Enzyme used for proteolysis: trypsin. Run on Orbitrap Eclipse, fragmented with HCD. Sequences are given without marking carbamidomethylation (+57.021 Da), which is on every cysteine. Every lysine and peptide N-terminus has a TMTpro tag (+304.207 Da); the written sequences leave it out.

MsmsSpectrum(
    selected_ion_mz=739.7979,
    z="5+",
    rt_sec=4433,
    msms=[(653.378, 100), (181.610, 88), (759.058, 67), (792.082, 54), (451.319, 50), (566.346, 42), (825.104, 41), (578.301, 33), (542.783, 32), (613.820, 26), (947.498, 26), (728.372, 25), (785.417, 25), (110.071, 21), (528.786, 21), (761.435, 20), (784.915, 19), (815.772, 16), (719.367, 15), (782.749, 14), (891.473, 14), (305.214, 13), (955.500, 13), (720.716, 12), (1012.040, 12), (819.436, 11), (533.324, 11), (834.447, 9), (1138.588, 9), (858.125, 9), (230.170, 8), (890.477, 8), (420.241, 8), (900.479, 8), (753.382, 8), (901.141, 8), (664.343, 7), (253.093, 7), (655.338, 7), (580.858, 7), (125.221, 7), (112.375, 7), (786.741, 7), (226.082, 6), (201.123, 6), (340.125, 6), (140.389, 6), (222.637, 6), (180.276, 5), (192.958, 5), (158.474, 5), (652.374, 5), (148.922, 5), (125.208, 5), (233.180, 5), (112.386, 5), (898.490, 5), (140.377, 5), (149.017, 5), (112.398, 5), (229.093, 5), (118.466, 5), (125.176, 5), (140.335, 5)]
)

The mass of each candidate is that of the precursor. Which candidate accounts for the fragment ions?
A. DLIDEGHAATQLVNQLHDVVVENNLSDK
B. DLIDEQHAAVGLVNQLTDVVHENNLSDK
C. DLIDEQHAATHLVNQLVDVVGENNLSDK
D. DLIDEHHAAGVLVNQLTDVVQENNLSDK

The peptide is DLIDEGHAATQLVNQLHDVVVENNLSDK (A).

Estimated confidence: 99%
Fragment annotation:
* 653.38 = y3+
* 759.06 = b18+++
* 792.08 = b19+++
* 451.32 = y1+
* 566.35 = y2+
* 825.10 = b20+++
* 578.30 = b8++
* 542.78 = b7++
* 613.82 = b9++
* 947.50 = b6+
* 728.37 = b11++
* 785.42 = b12++ M+1
* 110.07 = H immonium
* 761.44 = b4+
* 784.92 = b12++
* 719.37 = b11-H2O++
* 891.47 = b14++
* 305.21 = intact tag
* 955.50 = b15++
* 720.72 = b17+++
* 1012.04 = b16++
* 533.32 = b2+
* 834.45 = b13++
* 858.13 = b21+++
* 890.48 = b5+
* 420.24 = b1+
* 901.14 = b22+++
* 664.34 = b10++
* 253.09 = int HD
* 655.34 = b10-H2O++
* 201.12 = int LS
* 229.09 = int NN